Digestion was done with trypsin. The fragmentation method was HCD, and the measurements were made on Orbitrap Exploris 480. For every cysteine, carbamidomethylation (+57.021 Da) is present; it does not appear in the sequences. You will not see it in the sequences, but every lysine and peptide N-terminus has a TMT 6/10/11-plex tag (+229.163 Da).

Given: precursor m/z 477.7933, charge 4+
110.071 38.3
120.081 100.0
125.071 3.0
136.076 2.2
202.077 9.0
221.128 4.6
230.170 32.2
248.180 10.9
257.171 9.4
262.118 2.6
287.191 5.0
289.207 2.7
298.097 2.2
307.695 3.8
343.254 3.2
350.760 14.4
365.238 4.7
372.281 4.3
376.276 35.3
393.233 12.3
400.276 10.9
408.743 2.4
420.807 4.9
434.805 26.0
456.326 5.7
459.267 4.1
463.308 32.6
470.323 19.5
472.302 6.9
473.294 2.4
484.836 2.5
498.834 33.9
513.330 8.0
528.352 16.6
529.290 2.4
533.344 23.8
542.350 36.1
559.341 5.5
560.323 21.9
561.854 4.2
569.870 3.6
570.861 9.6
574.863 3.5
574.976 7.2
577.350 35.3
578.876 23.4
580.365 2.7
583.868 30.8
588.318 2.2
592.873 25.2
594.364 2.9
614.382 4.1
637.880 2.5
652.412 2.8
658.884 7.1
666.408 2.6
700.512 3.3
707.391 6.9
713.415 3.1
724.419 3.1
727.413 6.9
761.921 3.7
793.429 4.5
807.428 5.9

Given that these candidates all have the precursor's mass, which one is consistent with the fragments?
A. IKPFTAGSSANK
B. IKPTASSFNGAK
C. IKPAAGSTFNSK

(C)
The number of matched b and y ions is 4 for A, 4 for B and 13 for C.

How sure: 0.99
Annotated peaks: 120.08 F immonium | 542.35 b7(2+) | 376.28 y1 | 577.35 y3 | 498.83 b6(2+) | 463.31 y2 | 230.17 intact tag | 583.87 b8-H2O(2+) | 434.81 b4(2+) | 592.87 b8(2+) | 533.34 b7-H2O(2+) | 560.32 y3-NH3 | 470.32 b5(2+) | 350.76 b2(2+) | 707.39 y4-NH3 | 559.34 y3-H2O | 700.51 b2 | 343.25 b1 | 724.42 y4 | 666.41 b9(2+) | 262.12 int. FN | 473.29 precursor-H2O(4+)